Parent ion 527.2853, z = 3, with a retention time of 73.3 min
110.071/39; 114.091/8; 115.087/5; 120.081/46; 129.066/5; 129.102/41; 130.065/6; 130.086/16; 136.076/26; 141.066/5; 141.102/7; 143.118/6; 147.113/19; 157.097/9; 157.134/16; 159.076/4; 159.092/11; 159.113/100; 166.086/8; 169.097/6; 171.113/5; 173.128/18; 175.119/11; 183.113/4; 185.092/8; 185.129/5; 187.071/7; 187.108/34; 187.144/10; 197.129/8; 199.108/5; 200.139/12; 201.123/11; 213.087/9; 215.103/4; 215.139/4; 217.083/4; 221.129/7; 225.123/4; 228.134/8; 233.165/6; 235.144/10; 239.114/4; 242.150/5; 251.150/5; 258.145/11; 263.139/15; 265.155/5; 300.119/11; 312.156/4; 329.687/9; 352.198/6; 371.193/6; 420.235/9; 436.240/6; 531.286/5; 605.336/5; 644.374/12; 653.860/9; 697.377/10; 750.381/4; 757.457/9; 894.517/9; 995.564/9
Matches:
- SVSPDVTHLLQQQK 99%
Chemical formula: C68H114N20O23
Theoretical neutral mass: 1578.8366 Da
Precursor mass error: -1.6 ppm
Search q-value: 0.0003
Protein: Retinal-specific phospholipid-transporting ATPase ABCA4 (ABCA4, F1MWM0)
Position in protein: 1463-1476
Protein's organism: Bos taurus
Measured neutral mass: 1578.834 Da
Matched peaks: 159.113 [a(2)], 129.102 [y(1)-H2O], 110.071 [immonium H], 187.108 [b(2)], 147.113 [y(1)], 173.128 [internal VT-CO], 130.086 [y(1)-NH3], 644.374 [y(5)], 300.119 [internal SPD], 258.145 [y(2)-NH3], 201.123 [internal VT], 697.377 [y(12)++], 157.097 [internal SP-CO], 653.860 [y(11)++], 894.517 [y(7)], 757.457 [y(6)], 995.564 [y(8)], 213.087 [internal PD], 185.092 [internal SP], 169.097 [b(2)-H2O], 352.198 [internal THL], 371.193 [b(4)], 436.240 [y(11)+++], 531.286 [y(4)], 605.336 [y(10)++], 251.150 [internal HL], 242.150 [internal LQ], 239.114 [internal TH], 215.103 [internal DV], 183.113 [internal VT-H2O], 312.156 [internal PDV]

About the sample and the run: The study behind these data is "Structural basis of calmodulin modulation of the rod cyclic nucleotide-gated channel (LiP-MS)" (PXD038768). The sample originates from Bos taurus. Limited proteolysis coupled to mass spectrometry (LiP-MS) was used to map structural changes in the rod cyclic nucleotide-gated channel when it binds calmodulin, directly in native bovine rod outer segment membranes. Membrane suspensions were incubated with increasing amounts of calmodulin (0-3 ug) and briefly digested with proteinase K (LiP), or mock-treated with water as trypsin-only controls, in quadruplicates. Recorded for this sample: material: rod outer segment membranes. The sample was digested using trypsin. MS instrument: Orbitrap Exploris 480 | fragmentation: HCD.